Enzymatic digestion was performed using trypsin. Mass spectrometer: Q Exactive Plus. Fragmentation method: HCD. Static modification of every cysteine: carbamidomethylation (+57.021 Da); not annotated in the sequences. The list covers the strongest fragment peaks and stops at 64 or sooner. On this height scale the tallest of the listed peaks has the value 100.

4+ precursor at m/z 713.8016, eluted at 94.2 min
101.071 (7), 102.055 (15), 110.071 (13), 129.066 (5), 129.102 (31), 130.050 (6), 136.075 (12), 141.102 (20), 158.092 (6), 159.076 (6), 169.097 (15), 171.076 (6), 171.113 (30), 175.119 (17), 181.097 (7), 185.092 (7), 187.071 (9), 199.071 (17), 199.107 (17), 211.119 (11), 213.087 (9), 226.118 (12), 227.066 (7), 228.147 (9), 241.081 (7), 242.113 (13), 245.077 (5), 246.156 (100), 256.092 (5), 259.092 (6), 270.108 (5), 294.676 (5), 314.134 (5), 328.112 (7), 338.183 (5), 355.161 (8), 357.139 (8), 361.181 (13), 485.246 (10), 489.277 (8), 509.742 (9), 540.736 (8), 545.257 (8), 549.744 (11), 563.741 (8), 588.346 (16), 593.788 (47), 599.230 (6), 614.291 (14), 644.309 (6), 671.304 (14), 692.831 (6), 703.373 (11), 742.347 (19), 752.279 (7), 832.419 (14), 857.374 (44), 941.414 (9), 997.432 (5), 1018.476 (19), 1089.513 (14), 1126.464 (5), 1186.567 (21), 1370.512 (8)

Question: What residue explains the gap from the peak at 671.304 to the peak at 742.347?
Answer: It works out to 71.043, which fits alanine (A) (residue mass 71.037).

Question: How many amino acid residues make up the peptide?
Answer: 26 amino acid residues.

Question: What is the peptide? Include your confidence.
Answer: ARQEEGADAS(ph)EEDPTPAGEEDVKDAR, probability 99%

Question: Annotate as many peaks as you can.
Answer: 246.156 y2, 593.788 y11 2+, 857.374 b8, 171.113 int(PT-CO), 1186.567 y11, 141.102 int(PA-CO), 742.347 b7, 1018.476 y9, 175.119 y1, 199.107 int(PT), 588.346 y5, 102.055 immonium E, 169.097 int(PA), 614.291 b5, 671.304 b6, 832.419 y7, 1089.513 y10, 361.181 y3, 226.118 int(PAG), 703.373 y6, 211.119 b2-NH3, 485.246 b4, 509.742 y9 2+, 213.087 int(DP), 187.071 int(EG), 228.147 b2, 489.277 y4, 563.741 b11-H3PO4 2+, 545.257 y10 2+, 355.161 int(PAGE), 241.081 int(EE-H2O), 227.066 int(ED-H2O), 185.092 int(DP-CO), 181.097 y3 2+, 101.071 immonium Q, 644.309 y12 2+, 158.092 y1-NH3, 599.230 int(PAGEED), 159.076 int(EG-CO), 259.092 int(EE), 692.831 y13 2+, 294.676 y5 2+, 129.066 int(GA), 245.077 int(ED), 314.134 int(DPT), 1126.464 b11-H3PO4, 997.432 b10-H3PO4

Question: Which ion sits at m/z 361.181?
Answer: The peak at m/z 361.181 comes from y3, that is, the last 3 residues (DAR), charge 1+.

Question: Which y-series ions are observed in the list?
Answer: y1, y2, y3, y4, y5, y6, y7, y9, y10, y11, y12 and y13.